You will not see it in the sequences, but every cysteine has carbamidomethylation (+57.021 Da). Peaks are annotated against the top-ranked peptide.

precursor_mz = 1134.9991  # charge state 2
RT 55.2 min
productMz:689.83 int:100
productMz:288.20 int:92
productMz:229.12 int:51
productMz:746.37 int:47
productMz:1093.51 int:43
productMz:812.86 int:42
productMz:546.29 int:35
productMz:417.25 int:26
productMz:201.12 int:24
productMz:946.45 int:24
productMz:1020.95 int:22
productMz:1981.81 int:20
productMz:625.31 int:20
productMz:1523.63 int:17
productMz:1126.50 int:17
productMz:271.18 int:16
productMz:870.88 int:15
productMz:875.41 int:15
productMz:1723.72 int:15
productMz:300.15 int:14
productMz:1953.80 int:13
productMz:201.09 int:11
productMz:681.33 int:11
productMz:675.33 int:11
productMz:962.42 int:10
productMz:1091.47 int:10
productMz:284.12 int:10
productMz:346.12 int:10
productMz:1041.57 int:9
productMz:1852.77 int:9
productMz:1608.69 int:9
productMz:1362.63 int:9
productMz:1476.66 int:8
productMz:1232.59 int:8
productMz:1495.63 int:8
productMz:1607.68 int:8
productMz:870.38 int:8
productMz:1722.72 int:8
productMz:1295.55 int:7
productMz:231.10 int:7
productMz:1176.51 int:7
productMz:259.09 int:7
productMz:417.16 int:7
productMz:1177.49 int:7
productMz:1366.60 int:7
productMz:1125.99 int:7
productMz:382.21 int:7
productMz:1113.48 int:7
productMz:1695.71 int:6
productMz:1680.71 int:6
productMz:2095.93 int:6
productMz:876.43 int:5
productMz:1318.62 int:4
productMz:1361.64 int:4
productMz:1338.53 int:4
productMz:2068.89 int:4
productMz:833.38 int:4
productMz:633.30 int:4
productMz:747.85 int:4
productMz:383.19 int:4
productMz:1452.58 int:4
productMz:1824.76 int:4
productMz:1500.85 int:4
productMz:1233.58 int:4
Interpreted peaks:
mz,ion
201.09,EA internal
201.12,a2
229.12,b2
231.10,TE internal
259.09,EE internal
271.18,y2-17
288.20,y2
300.15,b3
346.12,TED internal
383.19,b4-18
417.16,ATED internal
417.25,y3
546.29,y4
625.31,y10^2+
675.33,y5
681.33,y11-17^2+
689.83,y11^2+
746.37,y6
812.86,y13^2+
870.38,y14^2+
870.88,y14^2+ iso1
875.41,y7
946.45,y8
1020.95,y17^2+
1093.51,y9
1125.99,precursor-18^2+
1126.50,precursor-18^2+ iso1
1232.59,y10-17
1361.64,y11-17
1476.66,y12-17
1495.63,a13
1523.63,b13
1695.71,a15
1722.72,y14-17
1723.72,b15
1953.80,a17
1981.81,b17
Top candidate: VEATEDMDERFAEAEEELR (near certain, 99%)
Modified residues: none
Calculated monoisotopic mass: 2267.9852 Da
Bonds covered: 14 of 18
Species: Leishmania mexicana
Precursor neutral mass: 2267.984 Da
Order taken from the database: V1-E2, T4-E5, M7-D8, L18-R19

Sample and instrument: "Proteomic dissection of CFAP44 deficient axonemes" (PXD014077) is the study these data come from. The analysed material came from Leishmania mexicana MHOM/GT/2001/U1103. Experimental condition: strain: MHOM/GT/2001/U1103 Cas9 T7; material: flagellar skeletons (axonemes) of promastigotes; genotype: parental (Cas9 T7); extract: detergent- and salt-insoluble flagellar skeleton fraction. The proteins underwent trypsin digestion. Instrument = Q Exactive; fragmentation = HCD.